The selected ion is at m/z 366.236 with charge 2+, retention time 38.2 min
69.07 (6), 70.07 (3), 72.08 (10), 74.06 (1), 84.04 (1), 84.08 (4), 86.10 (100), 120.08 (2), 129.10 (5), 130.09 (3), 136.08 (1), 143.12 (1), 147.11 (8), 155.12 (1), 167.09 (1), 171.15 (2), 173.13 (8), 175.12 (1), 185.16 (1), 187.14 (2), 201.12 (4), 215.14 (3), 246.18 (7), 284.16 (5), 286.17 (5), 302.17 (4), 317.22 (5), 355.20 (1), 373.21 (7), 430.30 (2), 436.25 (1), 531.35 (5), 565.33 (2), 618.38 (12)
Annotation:
m/z 86.10: Imm-L/I
m/z 618.38: y6
m/z 72.08: Imm-V
m/z 173.13: a2
m/z 147.11: y1
m/z 373.21: internal-STLA
m/z 246.18: y2
m/z 129.10: y1-H2O
m/z 317.22: y3
m/z 531.35: y5
m/z 286.17: internal-TLA
m/z 284.16: b3-H2O
m/z 201.12: b2
m/z 302.17: b3
m/z 84.08: Imm-K-NH3
m/z 130.09: y1-NH3
m/z 215.14: internal-TL
m/z 430.30: y4
m/z 187.14: internal-TL-CO
m/z 74.06: Imm-T
Proposed sequence: ISTLAVK
Confidence in the match: 99%
Theoretical neutral mass: 730.4589 Da
Cleavages seen: 6 of 6
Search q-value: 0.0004
Organism: Saccharomyces cerevisiae
Precursor neutral mass: 730.457 Da

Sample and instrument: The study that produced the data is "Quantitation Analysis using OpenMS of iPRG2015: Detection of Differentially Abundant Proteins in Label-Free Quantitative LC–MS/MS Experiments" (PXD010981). The sample was obtained from Saccharomyces cerevisiae. Experimental condition: strain: S288c (ATCC 204508); material: tryptic digest of whole cells with spiked-in protein digests; spike-in mixture: sample 1. Peptides were produced with trypsin as the protease. The measurements used Q Exactive as the mass spectrometer and HCD for fragmentation.